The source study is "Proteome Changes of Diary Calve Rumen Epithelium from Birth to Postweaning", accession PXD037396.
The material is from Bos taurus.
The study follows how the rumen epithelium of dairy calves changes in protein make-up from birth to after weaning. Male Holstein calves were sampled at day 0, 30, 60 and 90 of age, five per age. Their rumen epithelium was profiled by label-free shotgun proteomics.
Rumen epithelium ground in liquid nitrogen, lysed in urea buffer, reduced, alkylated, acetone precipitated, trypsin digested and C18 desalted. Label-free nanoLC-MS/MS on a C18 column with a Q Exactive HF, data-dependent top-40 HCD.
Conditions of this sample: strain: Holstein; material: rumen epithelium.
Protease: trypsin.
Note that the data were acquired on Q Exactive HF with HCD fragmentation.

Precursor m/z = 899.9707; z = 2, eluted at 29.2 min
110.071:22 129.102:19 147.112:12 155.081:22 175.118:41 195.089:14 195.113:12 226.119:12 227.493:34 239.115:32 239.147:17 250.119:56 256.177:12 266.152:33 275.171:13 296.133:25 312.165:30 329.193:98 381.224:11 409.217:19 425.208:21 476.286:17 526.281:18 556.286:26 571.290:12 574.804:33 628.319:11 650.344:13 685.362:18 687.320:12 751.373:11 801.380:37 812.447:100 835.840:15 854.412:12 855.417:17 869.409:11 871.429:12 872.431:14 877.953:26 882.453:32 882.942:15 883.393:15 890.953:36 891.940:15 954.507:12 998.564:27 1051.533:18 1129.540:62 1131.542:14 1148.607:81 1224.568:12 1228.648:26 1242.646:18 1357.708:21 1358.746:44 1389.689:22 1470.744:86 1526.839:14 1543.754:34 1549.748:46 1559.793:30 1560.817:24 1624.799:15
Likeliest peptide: VRGEETEVTIGGLEPGR, probability 0.90
Modified residues: none; Error: +2.6 ppm; Explained intensity: 33%; Bond coverage: 7 of 16
What each peak is:
329.193  y3
1470.744  b14
175.118  y1
801.380  b7
890.953  precursor-H2O++
1543.754  y15
882.453  y9-NH3
312.165  y3-NH3
998.564  y10
1228.648  y12
425.208  b4-NH3
1357.708  y13
685.362  y7
239.147  b2-NH3
1624.799  b16
256.177  b2
571.290  b5